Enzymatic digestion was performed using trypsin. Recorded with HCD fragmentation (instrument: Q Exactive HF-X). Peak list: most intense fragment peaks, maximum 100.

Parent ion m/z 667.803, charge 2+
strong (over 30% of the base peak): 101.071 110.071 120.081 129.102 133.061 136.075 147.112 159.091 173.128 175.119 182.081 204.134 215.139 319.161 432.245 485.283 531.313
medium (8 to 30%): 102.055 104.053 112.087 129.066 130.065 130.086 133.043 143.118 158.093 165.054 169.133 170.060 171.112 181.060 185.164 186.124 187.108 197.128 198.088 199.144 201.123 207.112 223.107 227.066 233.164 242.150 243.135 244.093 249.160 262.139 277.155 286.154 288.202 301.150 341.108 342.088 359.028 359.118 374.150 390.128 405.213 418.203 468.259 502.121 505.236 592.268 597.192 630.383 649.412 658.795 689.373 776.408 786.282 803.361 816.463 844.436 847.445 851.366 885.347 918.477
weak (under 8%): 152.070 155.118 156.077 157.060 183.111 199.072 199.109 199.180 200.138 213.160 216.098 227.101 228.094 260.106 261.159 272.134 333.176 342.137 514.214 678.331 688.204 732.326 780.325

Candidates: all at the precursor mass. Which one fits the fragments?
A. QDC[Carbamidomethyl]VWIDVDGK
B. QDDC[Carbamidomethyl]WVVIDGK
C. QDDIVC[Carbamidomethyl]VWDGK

B, i.e. QDDC[Carbamidomethyl]WVVIDGK. Matches among the b and y ions: 4 for A, 9 for B and 6 for C.

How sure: 0.99
What each peak is:
129.10: y1-H2O
204.13: y2
319.16: y3
101.07: a1
531.31: y5
147.11: y1
432.25: y4
159.09: immonium W
133.04: immonium C(cam)
130.09: y1-NH3
630.38: y6
359.12: b3
186.12: y2-H2O
227.07: b2-NH3
502.12: b4-NH3
816.46: y7
187.11: y2-NH3
341.11: b3-H2O
885.35: b7-H2O
786.28: b6-H2O
244.09: b2
301.15: y3-H2O
658.80: p-H2O++
216.10: a2
688.20: b5-NH3